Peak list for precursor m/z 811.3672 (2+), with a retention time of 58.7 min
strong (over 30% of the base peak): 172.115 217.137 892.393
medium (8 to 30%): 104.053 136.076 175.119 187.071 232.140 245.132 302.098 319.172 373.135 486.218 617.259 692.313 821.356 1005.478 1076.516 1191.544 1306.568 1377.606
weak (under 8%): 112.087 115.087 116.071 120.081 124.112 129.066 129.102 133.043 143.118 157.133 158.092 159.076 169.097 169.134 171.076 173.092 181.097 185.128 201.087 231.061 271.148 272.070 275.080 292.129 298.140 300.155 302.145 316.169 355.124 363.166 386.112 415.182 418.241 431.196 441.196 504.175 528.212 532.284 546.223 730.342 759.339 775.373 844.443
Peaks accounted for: y1 = 175.12, y2 = 232.14, y3 = 319.17, y4 = 418.24, y5 = 532.28, y6 = 692.31, y7 = 821.36, y8 = 892.39, y9 = 1005.48, y10 = 1076.52, y11 = 1191.54, y12 = 1306.57, y13 = 1377.61, b2 = 245.13, b3 = 316.17, b4 = 431.20, b5 = 546.22, b6 = 617.26, b7 = 730.34, y1-NH3 = 158.09, y3-NH3 = 302.15, b5-H2O = 528.21, a2 = 217.14, int. IA-CO = 157.13, int. AD-CO = 159.08, int. AE-CO = 173.09, int. IA = 185.13, int. AD = 187.07, int. AE = 201.09, int. DD = 231.06, int. C[Carbamidomethyl]N = 275.08, int. IAD = 300.16, int. ADD = 302.10, int. ADDA = 373.14, int. IADD = 415.18, imm M = 104.05, imm R-NH3 = 112.09, imm C(cam) = 133.04
Ranking:
#1 MIADDALAEC[Carbamidomethyl]NVSGR (firm, 99%)
Molecular formula: C64H108N20O25S2 | Calculated monoisotopic mass: 1620.7236 Da | Mass error: -2.3 ppm | Explained intensity: 76% | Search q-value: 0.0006 | Protein's organism: Brugia malayi | Stretches of unproven order: M1-I2

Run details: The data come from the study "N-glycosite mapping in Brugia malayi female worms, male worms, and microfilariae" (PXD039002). Organism(s): Brugia malayi. Experimental condition: material: microfilariae; time: microfilariae; treatment: PNGase F deglycosylation in 18O water; extract: total tryptic peptides (no enrichment). Digestion of the proteins employed trypsin. Mass spectrometer Q Exactive, fragmentation HCD.